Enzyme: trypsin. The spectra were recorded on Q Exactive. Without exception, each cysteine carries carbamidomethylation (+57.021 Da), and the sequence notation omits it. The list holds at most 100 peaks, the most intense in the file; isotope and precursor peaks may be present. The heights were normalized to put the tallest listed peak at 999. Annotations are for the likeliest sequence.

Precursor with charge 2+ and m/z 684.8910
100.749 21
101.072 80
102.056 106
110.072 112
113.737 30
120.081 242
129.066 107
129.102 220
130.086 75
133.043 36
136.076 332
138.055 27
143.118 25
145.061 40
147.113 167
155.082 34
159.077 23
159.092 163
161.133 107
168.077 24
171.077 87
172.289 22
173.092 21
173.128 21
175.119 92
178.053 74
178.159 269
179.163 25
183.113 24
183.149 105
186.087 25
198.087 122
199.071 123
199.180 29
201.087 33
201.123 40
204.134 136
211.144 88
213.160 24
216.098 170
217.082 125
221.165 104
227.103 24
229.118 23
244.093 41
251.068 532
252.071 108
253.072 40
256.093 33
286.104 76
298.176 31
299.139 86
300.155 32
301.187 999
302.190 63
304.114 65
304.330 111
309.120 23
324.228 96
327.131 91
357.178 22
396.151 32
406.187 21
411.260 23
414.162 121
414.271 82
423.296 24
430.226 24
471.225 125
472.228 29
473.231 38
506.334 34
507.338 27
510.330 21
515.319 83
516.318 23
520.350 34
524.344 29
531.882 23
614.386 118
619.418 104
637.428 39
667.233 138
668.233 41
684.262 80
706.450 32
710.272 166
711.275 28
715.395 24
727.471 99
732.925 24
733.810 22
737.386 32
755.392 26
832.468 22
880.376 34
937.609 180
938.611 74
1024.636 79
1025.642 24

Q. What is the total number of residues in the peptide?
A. It contains 14 residues.

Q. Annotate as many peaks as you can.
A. y1 147.113; y2 204.134; y3 301.187; y4 414.271; y5 515.319; y6 614.386; y7 727.471; y9 937.609; y10 1024.636; b2 129.066; b3 216.098; b8 755.392; y1-H2O 129.102; y1-NH3 130.086; b3-H2O 198.087; b4-H2O 327.131; b5-H2O 414.162; b8-H2O 737.386; a2 101.072; int SES-H2O 286.104; int SPL 298.176; int SES 304.114; int PLL 324.228; int SPLL 411.260; int PLLV 423.296; int PLLVT 524.344; int PLLVTI 637.428; imm(E) 102.056; y3 isotope 302.190; y5 isotope 516.318; y9 isotope 938.611; y10 isotope 1025.642

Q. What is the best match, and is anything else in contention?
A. AGSESPLLVTIPGK, very high

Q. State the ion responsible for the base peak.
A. The annotation at m/z 301.187 is y3, which stands for the last 3 residues (PGK), charge 1+.

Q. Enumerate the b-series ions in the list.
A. b2, b3 and b8.

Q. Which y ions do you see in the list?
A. y1, y2, y3, y4, y5, y6, y7, y9 and y10.

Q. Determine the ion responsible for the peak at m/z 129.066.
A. For m/z 129.066, the assignment is b2: the first 2 residues (AG), charge 1+.